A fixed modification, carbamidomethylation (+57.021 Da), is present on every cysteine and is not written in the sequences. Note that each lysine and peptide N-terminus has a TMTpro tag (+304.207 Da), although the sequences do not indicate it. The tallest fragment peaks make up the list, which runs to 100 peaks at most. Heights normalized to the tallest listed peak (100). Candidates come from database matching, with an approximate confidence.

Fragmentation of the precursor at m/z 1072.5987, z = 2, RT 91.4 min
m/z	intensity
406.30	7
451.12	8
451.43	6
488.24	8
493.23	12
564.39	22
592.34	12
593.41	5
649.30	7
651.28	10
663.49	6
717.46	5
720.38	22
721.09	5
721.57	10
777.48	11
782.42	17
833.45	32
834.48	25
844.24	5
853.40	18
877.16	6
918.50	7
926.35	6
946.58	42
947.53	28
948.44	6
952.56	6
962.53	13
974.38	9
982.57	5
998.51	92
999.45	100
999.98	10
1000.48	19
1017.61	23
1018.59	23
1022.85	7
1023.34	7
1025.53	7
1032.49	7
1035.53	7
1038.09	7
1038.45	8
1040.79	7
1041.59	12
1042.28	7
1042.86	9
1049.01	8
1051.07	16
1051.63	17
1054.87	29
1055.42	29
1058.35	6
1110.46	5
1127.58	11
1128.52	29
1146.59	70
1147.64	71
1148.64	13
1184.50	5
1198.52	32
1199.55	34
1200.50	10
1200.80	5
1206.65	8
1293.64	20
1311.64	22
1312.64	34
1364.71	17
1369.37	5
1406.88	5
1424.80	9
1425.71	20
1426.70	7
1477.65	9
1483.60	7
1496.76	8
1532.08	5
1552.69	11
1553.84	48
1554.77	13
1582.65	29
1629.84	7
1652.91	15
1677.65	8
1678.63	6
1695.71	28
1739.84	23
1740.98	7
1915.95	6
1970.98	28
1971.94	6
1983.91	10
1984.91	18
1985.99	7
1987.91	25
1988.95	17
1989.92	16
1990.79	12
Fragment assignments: 999.45 -> b8-H2O | 998.51 -> y10 | 1146.59 -> b9 | 946.58 -> b7 | 1198.52 -> y12 | 833.45 -> b6 | 1128.52 -> b9-H2O | 947.53 -> b7 13C | 1017.61 -> b8 | 564.39 -> a3 or y11^2+ | 720.38 -> b5 | 1311.64 -> y13 | 1293.64 -> y13-H2O | 592.34 -> b3 | 493.23 -> b2 | 1552.69 -> y16 | 1127.58 -> y11 | 1424.80 -> y14 | 451.12 -> y9^2+ | 406.30 -> b1 | 649.30 -> b4 | 918.50 -> a7 | 1110.46 -> y11-NH3 | 593.41 -> b3 13C
Peptide matches:
1. TSVGALLAEPGGAAELLDR: 99%
PTMs: only the fixed ones
Elemental formula: C87[13C]7H159N23[15N]2O31
Error: +0.9 ppm
Intensity explained: 38%
Bond coverage: 10 of 18
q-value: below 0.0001
Protein's organism: Streptomyces formicae
Residues whose order the peaks leave open: G11-R19

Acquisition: The sample was sourced from Streptomyces formicae. Recorded for this sample: material: whole-cell biomass; medium: SFM agar; time: 5 days growth. The enzyme used for digestion was trypsin. The instrument was Orbitrap Eclipse, and the fragmentation method was CID. Low-resolution MS/MS; allow 0.5 m/z on fragment masses.